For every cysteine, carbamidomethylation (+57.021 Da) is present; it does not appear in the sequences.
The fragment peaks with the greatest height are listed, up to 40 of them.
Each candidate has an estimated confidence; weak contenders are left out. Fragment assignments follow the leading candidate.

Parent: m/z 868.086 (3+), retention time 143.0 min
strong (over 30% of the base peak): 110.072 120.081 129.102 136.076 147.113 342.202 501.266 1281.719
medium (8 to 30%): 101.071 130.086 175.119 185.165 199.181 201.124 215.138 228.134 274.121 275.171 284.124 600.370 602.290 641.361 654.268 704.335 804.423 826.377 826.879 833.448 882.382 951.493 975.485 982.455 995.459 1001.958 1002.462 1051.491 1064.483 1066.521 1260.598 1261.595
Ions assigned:
y5: 501.266
imm F: 120.081
y1-18: 129.102
imm H: 110.072
internal-LDI: 342.202
y1: 147.113
y3: 275.171
y10: 1066.521
y9: 951.493
b17(2+) 13C: 1002.462
y2-17: 201.124
b7: 882.382
y8: 804.423
b14(2+) 13C: 826.879
b2: 274.121
y11(2+): 602.290
internal-PEG: 284.124
b8: 995.459
y12 13C: 1261.595
b17(2+): 1001.958
y1-17: 130.086
b5: 654.268
imm Q: 101.071
b14(2+): 826.377
y13(2+): 704.335
b18(2+): 1051.491
y12: 1260.598
b9-18: 1064.483
What it could be: {"LCQHDLDISIFGHDFGFVPEGAK": "99%"}
Mods: only the fixed ones
Elemental formula: C118H172N30O35S
Calculated mass: 2601.2322 Da
Share of listed intensity explained: 73%
Backbone bonds with an ion: 14 of 22
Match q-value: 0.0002
Neutral mass: 2601.236 Da
Stretches of unproven order: L1-C2, Q3-D5, L6-D7, S9-I10, G16-F17, P19-E20, G21-A22

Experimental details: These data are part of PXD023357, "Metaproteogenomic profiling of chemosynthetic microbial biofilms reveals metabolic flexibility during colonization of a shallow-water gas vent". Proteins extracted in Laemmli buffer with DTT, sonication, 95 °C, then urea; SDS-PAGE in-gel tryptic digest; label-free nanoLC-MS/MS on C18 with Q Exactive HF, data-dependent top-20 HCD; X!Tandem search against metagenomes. Protein digestion was performed with trypsin.